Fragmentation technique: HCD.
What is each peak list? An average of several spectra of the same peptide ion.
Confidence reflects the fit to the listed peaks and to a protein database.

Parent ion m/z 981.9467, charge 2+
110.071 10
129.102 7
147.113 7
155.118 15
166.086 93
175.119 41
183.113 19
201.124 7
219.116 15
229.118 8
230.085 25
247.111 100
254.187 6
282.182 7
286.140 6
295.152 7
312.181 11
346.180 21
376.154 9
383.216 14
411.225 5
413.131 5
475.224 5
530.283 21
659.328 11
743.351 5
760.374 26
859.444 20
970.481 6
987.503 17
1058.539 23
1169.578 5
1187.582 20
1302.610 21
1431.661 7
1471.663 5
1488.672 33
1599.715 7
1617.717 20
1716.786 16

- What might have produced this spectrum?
  VM(ox)VEGEDEAQVTEFAHR (prob. 99%)

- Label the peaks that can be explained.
  110.071 immonium H | 175.119 y1 | 183.113 b2-CH4SO | 201.124 int VT | 219.116 a2 | 229.118 int VE | 247.111 b2 | 282.182 b3-CH4SO | 286.140 int VEG | 295.152 y2-NH3 | 312.181 y2 | 346.180 b3 | 376.154 int M(ox)VE | 383.216 y3 | 411.225 b4-CH4SO | 475.224 b4 | 530.283 y4 | 659.328 y5 | 743.351 y6-NH3 | 760.374 y6 | 859.444 y7 | 970.481 y8-NH3 | 987.503 y8 | 1058.539 y9 | 1169.578 y10-H2O | 1187.582 y10 | 1302.610 y11 | 1431.661 y12 | 1488.672 y13 | 1599.715 y14-H2O | 1617.717 y14 | 1716.786 y15

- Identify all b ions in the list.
  b2, b3 and b4.